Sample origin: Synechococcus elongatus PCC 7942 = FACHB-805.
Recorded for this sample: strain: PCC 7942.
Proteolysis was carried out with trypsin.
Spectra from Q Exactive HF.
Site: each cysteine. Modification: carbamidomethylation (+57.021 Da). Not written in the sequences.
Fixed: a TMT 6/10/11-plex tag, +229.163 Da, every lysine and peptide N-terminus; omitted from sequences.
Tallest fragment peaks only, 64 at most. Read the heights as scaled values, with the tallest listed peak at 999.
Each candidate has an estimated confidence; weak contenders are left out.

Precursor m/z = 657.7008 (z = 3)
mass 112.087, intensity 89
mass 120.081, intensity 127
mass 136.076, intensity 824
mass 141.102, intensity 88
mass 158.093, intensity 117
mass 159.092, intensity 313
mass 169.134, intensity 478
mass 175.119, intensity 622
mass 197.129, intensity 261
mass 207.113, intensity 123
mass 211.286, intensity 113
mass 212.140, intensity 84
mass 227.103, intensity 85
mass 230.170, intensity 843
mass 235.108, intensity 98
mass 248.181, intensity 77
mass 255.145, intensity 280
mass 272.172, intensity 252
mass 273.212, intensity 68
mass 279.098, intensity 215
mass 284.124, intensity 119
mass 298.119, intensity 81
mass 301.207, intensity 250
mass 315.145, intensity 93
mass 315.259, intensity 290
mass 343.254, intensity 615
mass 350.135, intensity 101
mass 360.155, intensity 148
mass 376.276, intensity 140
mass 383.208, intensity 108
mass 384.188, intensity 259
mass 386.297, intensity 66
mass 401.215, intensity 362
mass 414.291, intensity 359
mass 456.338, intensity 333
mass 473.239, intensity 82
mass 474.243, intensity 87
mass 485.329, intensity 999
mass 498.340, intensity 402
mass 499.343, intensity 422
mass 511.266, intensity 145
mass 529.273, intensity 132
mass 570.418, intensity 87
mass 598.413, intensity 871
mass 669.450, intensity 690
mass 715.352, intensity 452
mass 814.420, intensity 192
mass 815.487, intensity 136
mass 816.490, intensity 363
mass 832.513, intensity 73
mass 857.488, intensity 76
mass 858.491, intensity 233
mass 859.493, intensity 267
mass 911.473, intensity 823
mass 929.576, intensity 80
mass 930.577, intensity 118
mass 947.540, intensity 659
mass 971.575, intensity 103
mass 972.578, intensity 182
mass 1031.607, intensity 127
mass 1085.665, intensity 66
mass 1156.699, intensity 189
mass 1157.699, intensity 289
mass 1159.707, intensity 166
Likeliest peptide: ALAIAYDLPVWQPER
Conf.: 99%
Not ruled out: none
Modifications: only the fixed ones
Chemical formula: C90[13C]4H144N21[15N]O24
Matched intensity: 64%
From protein: Methionyl-tRNA formyltransferase (fmt, Q31LC9)
Organism: Synechococcus elongatus
Neutral mass: 1970.081 Da
Peak assignments:
112.09 → R-NH3 immonium
136.08 → Y immonium
158.09 → y1-NH3
159.09 → W immonium
169.13 → int(PV-CO)
175.12 → y1
197.13 → int(PV)
207.11 → int(AY-CO)
227.10 → int(PE)
230.17 → cleaved tag
235.11 → int(AY)
273.21 → a1
279.10 → int(YD)
301.21 → b1
315.15 → int(WQ)
350.14 → int(AYD)
383.21 → y3-H2O
384.19 → y3-NH3
386.30 → a2
401.22 → y3
414.29 → b2
485.33 → b3
511.27 → y4-H2O
529.27 → y4
570.42 → a4
598.41 → b4
669.45 → b5
715.35 → y5
814.42 → y6
832.51 → b6
911.47 → y7
947.54 → b7